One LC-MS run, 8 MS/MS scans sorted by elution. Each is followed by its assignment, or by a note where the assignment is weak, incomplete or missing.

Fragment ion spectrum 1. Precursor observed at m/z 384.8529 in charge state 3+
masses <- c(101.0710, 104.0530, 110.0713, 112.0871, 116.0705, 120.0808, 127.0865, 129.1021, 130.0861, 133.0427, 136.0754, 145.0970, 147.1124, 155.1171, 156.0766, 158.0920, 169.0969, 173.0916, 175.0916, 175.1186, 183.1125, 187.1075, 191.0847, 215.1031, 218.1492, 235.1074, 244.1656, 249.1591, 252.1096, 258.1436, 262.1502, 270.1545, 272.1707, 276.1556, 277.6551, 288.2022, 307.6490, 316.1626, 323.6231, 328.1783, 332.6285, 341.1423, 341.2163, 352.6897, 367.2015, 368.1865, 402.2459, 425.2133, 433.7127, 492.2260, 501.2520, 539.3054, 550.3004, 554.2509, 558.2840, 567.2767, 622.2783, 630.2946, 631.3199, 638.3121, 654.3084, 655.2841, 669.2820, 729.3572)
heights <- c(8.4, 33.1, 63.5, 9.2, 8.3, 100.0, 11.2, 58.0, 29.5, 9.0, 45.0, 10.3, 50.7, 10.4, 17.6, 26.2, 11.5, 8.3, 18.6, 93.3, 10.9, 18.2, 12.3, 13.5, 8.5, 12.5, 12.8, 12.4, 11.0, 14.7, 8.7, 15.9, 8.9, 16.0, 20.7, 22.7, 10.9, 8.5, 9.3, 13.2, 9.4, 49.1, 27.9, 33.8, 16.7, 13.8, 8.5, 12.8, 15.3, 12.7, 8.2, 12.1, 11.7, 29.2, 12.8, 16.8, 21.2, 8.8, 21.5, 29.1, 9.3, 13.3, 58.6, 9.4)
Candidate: ATNHVEC(cam)PPK
ID confidence: 99%
Modifications: carbamidomethylation on C7; Precursor error: -2.1 ppm; Share of listed intensity explained: 23%; Order taken from the database: A1-T2
Ion assignments: y1 (147.1124); y2 (244.1656); y3 (341.2163); y4 (501.2520); y5 (630.2946); y6 (729.3572); y7^2 (433.7127); b2 (173.0916); y1-H2O (129.1021); y1-NH3 (130.0861); a2 (145.0970); Imm-H (110.0713); Imm-C(cam) (133.0427)

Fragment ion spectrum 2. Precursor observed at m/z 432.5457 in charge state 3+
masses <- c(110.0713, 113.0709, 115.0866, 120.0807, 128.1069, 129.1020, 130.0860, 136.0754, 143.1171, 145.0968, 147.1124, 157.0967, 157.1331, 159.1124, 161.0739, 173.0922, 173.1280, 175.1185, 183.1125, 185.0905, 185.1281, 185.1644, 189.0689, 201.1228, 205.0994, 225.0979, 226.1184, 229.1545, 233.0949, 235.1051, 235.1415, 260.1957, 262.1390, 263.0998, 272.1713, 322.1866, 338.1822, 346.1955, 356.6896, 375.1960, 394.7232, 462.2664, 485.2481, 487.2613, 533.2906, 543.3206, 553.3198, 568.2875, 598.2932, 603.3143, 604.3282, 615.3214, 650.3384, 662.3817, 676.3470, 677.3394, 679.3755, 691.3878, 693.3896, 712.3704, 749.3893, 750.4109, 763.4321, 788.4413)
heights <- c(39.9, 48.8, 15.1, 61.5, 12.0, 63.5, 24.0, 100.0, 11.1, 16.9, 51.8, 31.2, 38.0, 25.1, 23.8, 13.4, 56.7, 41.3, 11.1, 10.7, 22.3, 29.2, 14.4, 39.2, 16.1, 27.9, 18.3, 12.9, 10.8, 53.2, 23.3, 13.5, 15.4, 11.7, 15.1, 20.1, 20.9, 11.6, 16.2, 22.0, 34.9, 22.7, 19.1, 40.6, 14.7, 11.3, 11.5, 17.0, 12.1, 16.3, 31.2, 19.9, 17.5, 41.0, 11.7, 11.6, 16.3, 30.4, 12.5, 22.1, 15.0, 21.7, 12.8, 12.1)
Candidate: GMTMSPPGPHGVK
ID confidence: 90%
Modifications: none; Precursor error: -0.7 ppm; Share of listed intensity explained: 20%; From protein: Aconitate hydratase 1 (ACO1, Q42560); Position in protein: 655-667; Protein's organism: Arabidopsis thaliana; Order taken from the database: G1-M2, T3-S5, P7-V12
Ion assignments: y1 (147.1124); y7 (691.3878); y7^2 (346.1955); y8 (788.4413); y8^2 (394.7232); b2 (189.0689); y1-H2O (129.1020); y1-NH3 (130.0860); y2-NH3 (229.1545); a2 (161.0739); Imm-H (110.0713)

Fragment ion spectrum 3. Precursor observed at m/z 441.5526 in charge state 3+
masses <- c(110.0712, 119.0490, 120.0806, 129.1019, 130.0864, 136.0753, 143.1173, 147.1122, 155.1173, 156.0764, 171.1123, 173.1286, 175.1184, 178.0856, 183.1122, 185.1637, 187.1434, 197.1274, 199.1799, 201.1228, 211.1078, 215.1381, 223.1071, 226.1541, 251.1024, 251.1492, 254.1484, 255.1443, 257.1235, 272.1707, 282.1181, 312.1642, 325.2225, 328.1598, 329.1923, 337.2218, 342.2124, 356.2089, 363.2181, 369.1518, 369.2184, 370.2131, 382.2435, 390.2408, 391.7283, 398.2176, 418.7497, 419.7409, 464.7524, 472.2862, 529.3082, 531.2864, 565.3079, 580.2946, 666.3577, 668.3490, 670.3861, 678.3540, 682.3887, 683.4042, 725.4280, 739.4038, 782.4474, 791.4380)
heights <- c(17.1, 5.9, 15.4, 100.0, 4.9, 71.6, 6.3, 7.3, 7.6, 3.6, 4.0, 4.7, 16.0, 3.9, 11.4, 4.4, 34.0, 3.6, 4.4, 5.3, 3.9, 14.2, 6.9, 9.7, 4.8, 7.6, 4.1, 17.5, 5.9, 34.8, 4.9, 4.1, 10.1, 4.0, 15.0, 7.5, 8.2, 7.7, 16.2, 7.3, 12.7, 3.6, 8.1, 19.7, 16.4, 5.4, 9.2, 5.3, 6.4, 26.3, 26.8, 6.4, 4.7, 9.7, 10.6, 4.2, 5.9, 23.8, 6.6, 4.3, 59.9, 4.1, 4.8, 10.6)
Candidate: YSGSHIFLNER
ID confidence: 99%
Modifications: none; Precursor error: -4.2 ppm; Share of listed intensity explained: 25%; Order taken from the database: G3-S4, L8-E10
Ion assignments: y1 (175.1184); y4 (531.2864); y5 (678.3540); y6 (791.4380); y7^2 (464.7524); y10^2 (580.2946); b2 (251.1024); a2 (223.1071); internal GSH (282.1181); internal SGSH (369.1518); internal HIF (398.2176); Imm-H (110.0712); Imm-F (120.0806); Imm-Y (136.0753)

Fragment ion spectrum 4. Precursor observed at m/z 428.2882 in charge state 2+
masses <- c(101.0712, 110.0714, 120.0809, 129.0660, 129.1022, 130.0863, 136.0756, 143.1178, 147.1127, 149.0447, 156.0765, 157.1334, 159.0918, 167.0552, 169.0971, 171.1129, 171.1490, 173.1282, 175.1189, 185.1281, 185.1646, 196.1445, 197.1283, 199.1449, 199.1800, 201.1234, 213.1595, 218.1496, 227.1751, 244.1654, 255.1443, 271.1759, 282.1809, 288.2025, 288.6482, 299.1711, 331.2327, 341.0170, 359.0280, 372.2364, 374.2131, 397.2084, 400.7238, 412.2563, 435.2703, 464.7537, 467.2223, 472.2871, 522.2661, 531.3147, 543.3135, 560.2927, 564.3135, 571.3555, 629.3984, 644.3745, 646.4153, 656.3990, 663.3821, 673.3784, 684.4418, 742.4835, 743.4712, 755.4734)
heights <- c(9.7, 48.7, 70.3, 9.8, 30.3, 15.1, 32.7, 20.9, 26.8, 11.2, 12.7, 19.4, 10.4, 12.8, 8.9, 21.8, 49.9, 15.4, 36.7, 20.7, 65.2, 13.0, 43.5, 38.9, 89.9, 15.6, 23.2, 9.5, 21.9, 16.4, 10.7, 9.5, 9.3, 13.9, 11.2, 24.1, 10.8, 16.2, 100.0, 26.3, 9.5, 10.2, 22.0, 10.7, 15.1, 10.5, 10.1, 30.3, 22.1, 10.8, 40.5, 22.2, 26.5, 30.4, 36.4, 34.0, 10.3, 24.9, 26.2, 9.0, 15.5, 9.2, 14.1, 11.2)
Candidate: LINALLAK
ID confidence: 95%
Modifications: none; Precursor error: +3.4 ppm; Share of listed intensity explained: 18%; Order taken from the database: N3-A4
Ion assignments: y1 (147.1127); y2 (218.1496); y3 (331.2327); y6 (629.3984); y7 (742.4835); b2 (227.1751); b4 (412.2563); y1-H2O (129.1022); y1-NH3 (130.0863); y2-NH3 (201.1234); a2 (199.1800)

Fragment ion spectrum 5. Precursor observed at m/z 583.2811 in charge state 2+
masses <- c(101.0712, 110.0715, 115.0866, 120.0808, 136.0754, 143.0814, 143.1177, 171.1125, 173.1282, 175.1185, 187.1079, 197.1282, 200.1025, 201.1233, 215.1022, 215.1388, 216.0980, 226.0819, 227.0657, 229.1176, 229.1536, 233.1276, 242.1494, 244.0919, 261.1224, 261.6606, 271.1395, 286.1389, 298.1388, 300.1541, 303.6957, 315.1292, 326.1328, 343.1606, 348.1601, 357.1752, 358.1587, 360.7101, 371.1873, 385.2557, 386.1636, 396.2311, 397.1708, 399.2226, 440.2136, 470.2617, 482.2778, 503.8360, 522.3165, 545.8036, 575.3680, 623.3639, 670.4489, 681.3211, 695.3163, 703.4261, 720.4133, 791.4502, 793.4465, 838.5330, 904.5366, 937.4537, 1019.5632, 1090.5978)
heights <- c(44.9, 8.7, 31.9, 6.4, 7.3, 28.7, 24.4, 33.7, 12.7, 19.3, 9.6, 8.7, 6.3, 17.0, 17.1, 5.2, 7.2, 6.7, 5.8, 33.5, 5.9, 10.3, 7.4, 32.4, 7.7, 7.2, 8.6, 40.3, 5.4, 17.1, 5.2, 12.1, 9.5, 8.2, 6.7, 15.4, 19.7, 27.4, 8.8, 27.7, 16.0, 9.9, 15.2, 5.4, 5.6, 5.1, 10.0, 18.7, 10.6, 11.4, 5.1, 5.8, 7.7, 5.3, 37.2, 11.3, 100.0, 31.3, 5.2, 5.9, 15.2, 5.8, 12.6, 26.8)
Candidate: LDELPEYMR
ID confidence: 90%
Modifications: none; Precursor error: -0.7 ppm; Share of listed intensity explained: 14%; Order taken from the database: L1-D2, P5-M8
Ion assignments: y1 (175.1185); y5 (695.3163); y5^2 (348.1601); b2 (229.1176); b3 (358.1587); a2 (201.1233); Imm-Y (136.0754)
Probably co-isolated: AAQDVAVADLAPTHPIR, charge 3, m/z 582.32; its peaks: b2 (143.0814); b3 (271.1395); y3 (385.2557); b4 (386.1636); y4 (522.3165); y5 (623.3639); y6 (720.4133); y7 (791.4502); y8 (904.5366); y9 (1019.5632); y10 (1090.5978)

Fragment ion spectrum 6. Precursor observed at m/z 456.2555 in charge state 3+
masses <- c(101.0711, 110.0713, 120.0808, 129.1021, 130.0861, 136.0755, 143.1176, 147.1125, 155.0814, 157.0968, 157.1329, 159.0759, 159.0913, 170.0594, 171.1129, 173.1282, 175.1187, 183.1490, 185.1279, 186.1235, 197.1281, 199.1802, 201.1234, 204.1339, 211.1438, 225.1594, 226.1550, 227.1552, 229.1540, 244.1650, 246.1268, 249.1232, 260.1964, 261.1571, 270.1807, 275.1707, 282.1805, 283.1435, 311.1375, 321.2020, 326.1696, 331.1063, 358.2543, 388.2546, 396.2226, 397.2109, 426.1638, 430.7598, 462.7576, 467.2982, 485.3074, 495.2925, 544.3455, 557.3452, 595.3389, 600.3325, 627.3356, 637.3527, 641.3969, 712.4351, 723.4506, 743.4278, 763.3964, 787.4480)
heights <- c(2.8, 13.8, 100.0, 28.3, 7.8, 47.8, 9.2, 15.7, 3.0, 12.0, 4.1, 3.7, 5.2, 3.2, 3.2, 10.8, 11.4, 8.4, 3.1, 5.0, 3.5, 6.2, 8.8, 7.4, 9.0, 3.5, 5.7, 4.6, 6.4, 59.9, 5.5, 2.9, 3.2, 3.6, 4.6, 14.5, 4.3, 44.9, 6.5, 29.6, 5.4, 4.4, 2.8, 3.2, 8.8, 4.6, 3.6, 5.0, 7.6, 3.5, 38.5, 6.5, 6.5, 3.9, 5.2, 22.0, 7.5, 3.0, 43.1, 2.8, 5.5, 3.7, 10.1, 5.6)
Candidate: LSLEHGPVM(ox)LVR
ID confidence: 75%
Not ruled out: FYQAERALALGK - 5%
More than one peptide fits the precursor and some of the fragments.
Ion assignments (best match): y1 (175.1187); y7 (787.4480); y8^2 (462.7576); y11^2 (627.3356); b2 (201.1234); y7-CH4SO (723.4506); y8-CH4SO^2 (430.7598); y11-CH4SO^2 (595.3389); a2 (173.1282); Imm-H (110.0713)

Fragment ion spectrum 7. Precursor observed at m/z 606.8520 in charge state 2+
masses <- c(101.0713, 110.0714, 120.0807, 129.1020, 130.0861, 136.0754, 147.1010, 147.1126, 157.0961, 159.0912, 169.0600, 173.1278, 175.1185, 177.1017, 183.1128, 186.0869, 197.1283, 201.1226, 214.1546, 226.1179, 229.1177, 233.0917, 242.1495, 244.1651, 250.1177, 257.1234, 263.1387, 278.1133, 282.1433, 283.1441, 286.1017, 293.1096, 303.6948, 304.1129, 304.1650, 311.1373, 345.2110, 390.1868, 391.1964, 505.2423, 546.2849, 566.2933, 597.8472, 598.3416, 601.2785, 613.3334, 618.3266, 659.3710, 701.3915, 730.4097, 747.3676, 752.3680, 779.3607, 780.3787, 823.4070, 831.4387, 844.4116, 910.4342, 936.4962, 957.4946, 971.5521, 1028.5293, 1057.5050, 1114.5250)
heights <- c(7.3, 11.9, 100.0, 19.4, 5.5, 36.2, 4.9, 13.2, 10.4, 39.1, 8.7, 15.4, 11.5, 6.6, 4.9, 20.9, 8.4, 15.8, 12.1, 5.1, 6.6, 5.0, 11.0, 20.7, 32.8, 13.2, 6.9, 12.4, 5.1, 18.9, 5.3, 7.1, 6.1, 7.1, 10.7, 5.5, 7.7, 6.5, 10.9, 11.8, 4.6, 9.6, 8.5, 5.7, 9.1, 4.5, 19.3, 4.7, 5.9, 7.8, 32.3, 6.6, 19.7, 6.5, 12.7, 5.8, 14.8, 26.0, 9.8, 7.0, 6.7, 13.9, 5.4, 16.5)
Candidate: QLLQAIQAAEK
ID confidence: 90%
Modifications: none; Precursor error: +1.7 ppm; Share of listed intensity explained: 13%; Order taken from the database: Q1-L2, L3-Q4, Q7-E10
Ion assignments: y1 (147.1126); y5 (546.2849); y6 (659.3710); y7 (730.4097); y9 (971.5521); b2 (242.1495); y1-H2O (129.1020); y1-NH3 (130.0861); a1 (101.0713); a2 (214.1546); precursor-H2O^2 (597.8472); precursor-NH3^2 (598.3416)

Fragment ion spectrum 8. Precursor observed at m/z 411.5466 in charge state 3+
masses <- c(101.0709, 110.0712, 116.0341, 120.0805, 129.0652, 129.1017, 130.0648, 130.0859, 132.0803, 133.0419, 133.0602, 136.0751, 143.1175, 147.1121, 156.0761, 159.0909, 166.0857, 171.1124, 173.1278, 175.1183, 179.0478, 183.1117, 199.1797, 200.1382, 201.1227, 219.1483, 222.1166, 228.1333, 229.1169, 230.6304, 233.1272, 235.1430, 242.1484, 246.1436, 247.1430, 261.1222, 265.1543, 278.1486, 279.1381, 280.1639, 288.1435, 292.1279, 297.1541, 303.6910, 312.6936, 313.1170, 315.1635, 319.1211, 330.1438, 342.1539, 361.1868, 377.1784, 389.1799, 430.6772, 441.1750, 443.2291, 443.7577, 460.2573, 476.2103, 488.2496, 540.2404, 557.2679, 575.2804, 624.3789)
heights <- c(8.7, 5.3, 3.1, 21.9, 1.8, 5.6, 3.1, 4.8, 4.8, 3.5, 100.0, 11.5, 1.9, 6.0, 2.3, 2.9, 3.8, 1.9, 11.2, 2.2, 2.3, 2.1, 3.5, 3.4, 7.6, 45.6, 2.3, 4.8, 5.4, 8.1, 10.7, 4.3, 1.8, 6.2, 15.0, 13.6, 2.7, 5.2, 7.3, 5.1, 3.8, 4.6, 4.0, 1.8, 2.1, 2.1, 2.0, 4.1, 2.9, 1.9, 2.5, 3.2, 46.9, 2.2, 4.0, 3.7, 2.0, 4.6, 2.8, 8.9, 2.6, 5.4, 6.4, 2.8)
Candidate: C(cam)WYVHNLLK
ID confidence: 90%
Modifications: carbamidomethylation on C1; Precursor error: +0.6 ppm; Share of listed intensity explained: 11%; Order taken from the database: C1-W2, Y3-V4, H5-N6
Ion assignments: y1 (147.1121); y5 (624.3789); y5^2 (312.6936); y7^2 (443.7577); b6^2 (430.6772); y1-H2O (129.1017); y1-NH3 (130.0859); a1 (133.0419); a2 (319.1211); Imm-H (110.0712); Imm-Y (136.0751); Imm-W (159.0909)

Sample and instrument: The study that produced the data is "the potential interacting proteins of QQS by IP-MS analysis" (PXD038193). Sample source (organism): Arabidopsis thaliana. Conditions of this sample: material: anthers; time: flower stage 12-15; genotype: wild type; extract: anti-FLAG immunoprecipitation. Protease for the digest: trypsin. The mass spectrometer used was LTQ, with HCD as the fragmentation method.